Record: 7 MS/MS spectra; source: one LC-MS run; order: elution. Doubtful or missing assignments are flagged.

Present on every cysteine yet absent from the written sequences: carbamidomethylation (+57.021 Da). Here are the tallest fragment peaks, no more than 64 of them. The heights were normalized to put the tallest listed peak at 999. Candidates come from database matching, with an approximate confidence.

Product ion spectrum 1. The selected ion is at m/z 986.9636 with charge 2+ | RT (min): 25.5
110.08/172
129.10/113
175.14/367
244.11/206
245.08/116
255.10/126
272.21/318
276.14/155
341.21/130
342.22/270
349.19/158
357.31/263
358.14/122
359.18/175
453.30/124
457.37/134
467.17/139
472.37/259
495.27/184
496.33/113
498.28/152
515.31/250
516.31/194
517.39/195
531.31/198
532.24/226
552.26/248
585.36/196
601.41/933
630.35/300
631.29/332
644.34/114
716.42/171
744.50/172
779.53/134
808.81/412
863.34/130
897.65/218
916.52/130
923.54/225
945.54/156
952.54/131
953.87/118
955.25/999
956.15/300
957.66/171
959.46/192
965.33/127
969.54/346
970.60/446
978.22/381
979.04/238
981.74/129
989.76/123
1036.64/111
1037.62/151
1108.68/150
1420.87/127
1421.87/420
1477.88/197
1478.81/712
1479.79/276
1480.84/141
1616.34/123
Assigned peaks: 110.08 (immonium H) | 175.14 (y1) | 272.21 (y2-H2O) | 341.21 (b4-NH3) | 467.17 (a5) | 495.27 (b5) | 498.28 (y4-NH3) | 515.31 (y4) | 552.26 (b6) | 631.29 (b7-H2O) | 779.53 (y6) | 1036.64 (y9) | 1420.87 (y13) | 1477.88 (y14)
Leading candidate: TGAQHGPSEASGLYTPQDR isolated at M+1
Confidence in the match: 90%
Modifications: none; Matched intensity: 19%

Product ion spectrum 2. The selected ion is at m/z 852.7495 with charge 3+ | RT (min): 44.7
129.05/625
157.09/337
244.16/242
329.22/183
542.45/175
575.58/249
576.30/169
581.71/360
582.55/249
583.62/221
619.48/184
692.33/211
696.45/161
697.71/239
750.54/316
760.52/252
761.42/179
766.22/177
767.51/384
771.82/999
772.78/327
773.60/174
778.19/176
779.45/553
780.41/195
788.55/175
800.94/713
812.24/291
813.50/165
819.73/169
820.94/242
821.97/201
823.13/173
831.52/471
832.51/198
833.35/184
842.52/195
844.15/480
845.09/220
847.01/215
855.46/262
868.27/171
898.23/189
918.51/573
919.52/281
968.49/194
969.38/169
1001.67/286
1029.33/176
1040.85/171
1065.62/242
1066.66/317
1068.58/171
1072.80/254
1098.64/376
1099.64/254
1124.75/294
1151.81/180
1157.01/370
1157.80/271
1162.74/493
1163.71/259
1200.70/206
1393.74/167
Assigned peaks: 129.05 (a2) | 157.09 (b2) | 244.16 (b3) | 329.22 (y3) | 542.45 (y5) | 581.71 (y11++) | 697.71 (b15++) | 760.52 (y7) | 767.51 (y15++) | 771.82 (y23+++) | 813.50 (y8-H2O) | 819.73 (b17++) | 831.52 (y8) | 832.51 (y8 13C) | 918.51 (y9) | 919.52 (y9 13C) | 1029.33 (y20++) | 1065.62 (y10) | 1072.80 (y21++) | 1157.01 (y23++) | 1162.74 (y11) | 1163.71 (y11 13C) | 1393.74 (b15)
Leading candidate: GVSPASGHELSGKDAPFSAAM(ox)NVGPR isolated at M+1
Confidence in the match: 99%
Modifications: oxidation on M21; Matched intensity: 43%

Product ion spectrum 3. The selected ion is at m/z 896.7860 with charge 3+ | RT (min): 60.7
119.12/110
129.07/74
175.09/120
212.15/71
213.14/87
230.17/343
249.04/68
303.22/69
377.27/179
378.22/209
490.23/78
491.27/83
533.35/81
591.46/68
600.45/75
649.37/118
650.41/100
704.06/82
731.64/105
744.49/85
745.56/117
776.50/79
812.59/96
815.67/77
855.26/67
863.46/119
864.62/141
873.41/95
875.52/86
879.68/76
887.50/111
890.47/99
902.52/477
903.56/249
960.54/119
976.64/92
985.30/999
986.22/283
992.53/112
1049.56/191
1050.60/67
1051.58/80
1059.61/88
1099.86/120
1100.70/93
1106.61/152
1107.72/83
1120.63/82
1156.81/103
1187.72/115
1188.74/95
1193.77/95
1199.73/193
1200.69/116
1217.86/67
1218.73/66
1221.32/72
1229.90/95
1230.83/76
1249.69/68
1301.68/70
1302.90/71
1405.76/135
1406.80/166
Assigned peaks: 175.09 (y1) | 212.15 (b2-H2O) | 213.14 (b2-NH3) | 230.17 (b2) | 303.22 (y2) | 377.27 (b3) | 490.23 (b4) | 533.35 (y4) | 591.46 (b5) | 776.50 (y6) | 863.46 (y7) | 879.68 (y15-H2O++) | 976.64 (y17-H2O++) | 985.30 (y17++) | 992.53 (y8) | 1049.56 (y18++) | 1106.61 (b10-NH3) | 1107.72 (b10-NH3 13C) | 1156.81 (y20++) | 1193.77 (b21++) | 1221.32 (y21-H2O++)
Leading candidate: TQFLTKPPLPDSLEQ(deam)ESQDETKR
Confidence in the match: 50%
Not ruled out: TQFLTKPPLPDSLEQESQDETKR isolated at M+1 (35%)
The extra dalton could be deamidation or an isotope peak.

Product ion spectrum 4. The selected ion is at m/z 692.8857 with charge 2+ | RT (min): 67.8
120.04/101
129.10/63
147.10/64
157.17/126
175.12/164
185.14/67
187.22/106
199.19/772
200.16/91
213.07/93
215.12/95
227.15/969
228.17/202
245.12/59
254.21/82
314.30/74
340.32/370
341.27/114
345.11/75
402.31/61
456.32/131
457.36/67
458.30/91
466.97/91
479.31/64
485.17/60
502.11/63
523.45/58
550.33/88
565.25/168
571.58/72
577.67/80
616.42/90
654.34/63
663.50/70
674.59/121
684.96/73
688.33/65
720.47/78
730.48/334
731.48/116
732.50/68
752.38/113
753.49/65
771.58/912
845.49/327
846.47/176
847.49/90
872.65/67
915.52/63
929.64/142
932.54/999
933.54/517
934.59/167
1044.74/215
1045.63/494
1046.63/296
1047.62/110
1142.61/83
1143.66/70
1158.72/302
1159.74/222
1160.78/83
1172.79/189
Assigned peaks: 157.17 (y1-H2O) | 175.12 (y1) | 199.19 (a2) | 227.15 (b2) | 340.32 (b3) | 456.32 (y4) | 466.97 (y8++) | 616.42 (y5) | 730.48 (y6) | 731.48 (y6 13C) | 845.49 (y7) | 846.47 (y7 13C) | 915.52 (y8-NH3) | 929.64 (b8) | 932.54 (y8) | 933.54 (y8 13C) | 1045.63 (y9) | 1046.63 (y9 13C) | 1158.72 (y10) | 1159.74 (y10 13C)
Leading candidate: LIIISN(deam)NCPALR
Confidence in the match: 55%
Not ruled out: LIIISNN(deam)CPALR (40%)
The fragments leave the site open.

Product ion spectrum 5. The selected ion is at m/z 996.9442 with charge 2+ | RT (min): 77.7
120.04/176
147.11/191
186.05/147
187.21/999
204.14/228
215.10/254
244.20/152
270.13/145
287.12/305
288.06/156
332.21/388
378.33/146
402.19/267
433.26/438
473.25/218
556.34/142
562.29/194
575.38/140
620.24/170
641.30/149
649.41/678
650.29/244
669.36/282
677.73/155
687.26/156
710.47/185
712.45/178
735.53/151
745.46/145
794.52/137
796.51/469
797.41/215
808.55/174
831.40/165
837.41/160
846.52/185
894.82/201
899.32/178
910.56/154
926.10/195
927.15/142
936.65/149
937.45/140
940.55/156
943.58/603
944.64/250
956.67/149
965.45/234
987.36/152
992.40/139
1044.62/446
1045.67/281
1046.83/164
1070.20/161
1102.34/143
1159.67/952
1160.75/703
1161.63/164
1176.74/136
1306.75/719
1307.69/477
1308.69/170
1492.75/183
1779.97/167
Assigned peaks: 120.04 (immonium F) | 147.11 (y1) | 187.21 (a2) | 204.14 (y2) | 215.10 (b2) | 244.20 (a3) | 332.21 (y4) | 433.26 (y5) | 473.25 (a6) | 562.29 (y6) | 649.41 (y7) | 650.29 (y7 13C) | 669.36 (b8-H2O) | 687.26 (b8) | 796.51 (y8) | 797.41 (y8 13C) | 943.58 (y9) | 944.64 (y9 13C) | 1044.62 (y10) | 1045.67 (y10 13C) | 1159.67 (y11) | 1160.75 (y11 13C) | 1306.75 (y12) | 1307.69 (y12 13C) | 1492.75 (y14)
Leading candidate: TIGGGDDAFN(deam)TFFSETGAGK
Confidence in the match: 98%
Modifications: deamidation on N10; Matched intensity: 60%

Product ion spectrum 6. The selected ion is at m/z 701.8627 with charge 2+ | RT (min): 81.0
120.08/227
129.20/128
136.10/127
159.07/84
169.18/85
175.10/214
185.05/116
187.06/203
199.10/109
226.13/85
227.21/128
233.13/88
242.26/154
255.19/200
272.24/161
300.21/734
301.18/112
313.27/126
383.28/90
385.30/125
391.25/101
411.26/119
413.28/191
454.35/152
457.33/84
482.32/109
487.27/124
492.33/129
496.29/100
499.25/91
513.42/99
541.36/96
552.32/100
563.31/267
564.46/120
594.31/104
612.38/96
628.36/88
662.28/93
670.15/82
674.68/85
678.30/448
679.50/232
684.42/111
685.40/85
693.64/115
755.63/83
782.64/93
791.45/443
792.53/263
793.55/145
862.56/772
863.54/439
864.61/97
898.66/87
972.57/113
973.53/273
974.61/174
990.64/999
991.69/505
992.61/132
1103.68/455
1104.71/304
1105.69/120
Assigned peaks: 159.07 (a2) | 169.18 (b2-H2O) | 175.10 (y1) | 187.06 (b2) | 272.24 (a3 or y2-H2O) | 300.21 (b3) | 385.30 (a4) | 391.25 (y3) | 413.28 (b4) | 492.33 (y4) | 513.42 (a5) | 541.36 (b5) | 552.32 (y10++) | 563.31 (y5) | 564.46 (y5 13C) | 594.31 (b6-H2O) | 612.38 (b6) | 678.30 (y6) | 791.45 (y7) | 792.53 (y7 13C) | 862.56 (y8) | 863.54 (y8 13C) | 972.57 (y9-H2O) | 973.53 (y9-NH3) | 974.61 (y9-NH3 13C) | 990.64 (y9) | 991.69 (y9 13C) | 1103.68 (y10) | 1104.71 (y10 13C)
Leading candidate: N(deam)AIIQAIDATTDR
Confidence in the match: 98%
Modifications: deamidation on N1; Matched intensity: 66%

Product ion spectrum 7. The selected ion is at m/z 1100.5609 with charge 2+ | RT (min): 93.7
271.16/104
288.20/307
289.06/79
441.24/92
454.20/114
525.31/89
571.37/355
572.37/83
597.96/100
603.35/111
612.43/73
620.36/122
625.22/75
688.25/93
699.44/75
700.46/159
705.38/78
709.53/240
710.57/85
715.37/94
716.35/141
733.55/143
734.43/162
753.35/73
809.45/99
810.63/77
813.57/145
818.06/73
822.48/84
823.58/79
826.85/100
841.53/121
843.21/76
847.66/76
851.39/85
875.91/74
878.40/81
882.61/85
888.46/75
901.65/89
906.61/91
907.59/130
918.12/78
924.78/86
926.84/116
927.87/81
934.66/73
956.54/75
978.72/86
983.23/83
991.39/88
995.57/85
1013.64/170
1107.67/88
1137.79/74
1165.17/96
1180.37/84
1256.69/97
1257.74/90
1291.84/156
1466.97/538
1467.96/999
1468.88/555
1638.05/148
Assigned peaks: 271.16 (b3) | 288.20 (y2) | 571.37 (y5) | 572.37 (y5 13C) | 603.35 (b6-NH3) | 620.36 (b6) | 700.46 (y6) | 705.38 (a7) | 715.37 (b7-H2O) | 716.35 (b7-NH3) | 733.55 (b7) | 734.43 (y13++) | 813.57 (y7) | 956.54 (y17-H2O++) | 995.57 (y9-H2O) | 1013.64 (y9) | 1256.69 (b12-H2O) | 1467.96 (y13) | 1468.88 (y13 13C) | 1638.05 (y15)
Leading candidate: GNVYEGIPLDQ(deam)SILEPADLR
Confidence in the match: 95%
Modifications: deamidation on Q11; Matched intensity: 48%

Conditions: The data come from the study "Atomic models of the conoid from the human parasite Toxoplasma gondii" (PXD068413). Species of origin: Toxoplasma gondii. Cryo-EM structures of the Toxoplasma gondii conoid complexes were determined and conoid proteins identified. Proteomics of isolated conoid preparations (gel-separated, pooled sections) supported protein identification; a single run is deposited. Isolated conoid preparation run on 12% Bis-Tris SDS-PAGE, lanes cut into three sections and pooled, in-gel trypsin digestion; 2 h gradient on C18 CSH nanocolumn, Orbitrap Eclipse OT-IT-HCD. Proteolytic enzyme: trypsin. Spectrometer: Orbitrap Eclipse. Fragment tolerance: 0.5 m/z.